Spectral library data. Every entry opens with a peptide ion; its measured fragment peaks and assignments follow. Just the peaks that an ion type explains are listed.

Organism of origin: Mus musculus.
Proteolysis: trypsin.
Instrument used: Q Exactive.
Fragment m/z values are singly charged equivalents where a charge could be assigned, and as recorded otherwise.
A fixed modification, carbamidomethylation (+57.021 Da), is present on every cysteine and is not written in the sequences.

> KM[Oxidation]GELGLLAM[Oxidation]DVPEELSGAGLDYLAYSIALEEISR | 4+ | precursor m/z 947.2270
262.151 -- 16 y2
263.070 -- 13 internal-M[Oxidation]D
279.098 -- 2 internal-DY
284.199 -- 2 internal-LGL
286.141 -- 3 internal-GLD
298.212 -- 3 internal-LLA
334.108 -- 23 internal-M[Oxidation]GE
355.237 -- 2 internal-GLLA
356.147 -- 34 internal-PEE
362.138 -- 2 internal-M[Oxidation]DV
372.179 -- 4 internal-EEL
375.237 -- 14 y3
392.182 -- 2 internal-LDY
435.225 -- 2 internal-LAYS
447.195 -- 8 internal-M[Oxidation]GEL
462.201 -- 3 b4
463.222 -- 2 internal-DYLA
469.230 -- 12 internal-PEEL
504.280 -- 27 y4
556.262 -- 3 internal-PEELS
575.289 -- 5 b5
633.324 -- 43 y5
681.395 -- 9 b7-CH4SO
745.394 -- 19 b7
746.404 -- 70 y6
817.444 -- 100 y7
858.481 -- 23 b8
929.511 -- 11 b9
930.526 -- 36 y8
1017.558 -- 65 y9
1076.539 -- 2 b10
1127.580 -- 2 b11-CH4SO
1180.622 -- 45 y10
1191.578 -- 5 b11
1251.661 -- 42 y11
1262.651 -- 3 a12
1290.643 -- 48 b12
1364.750 -- 5 y12
Assignment confidence: 99%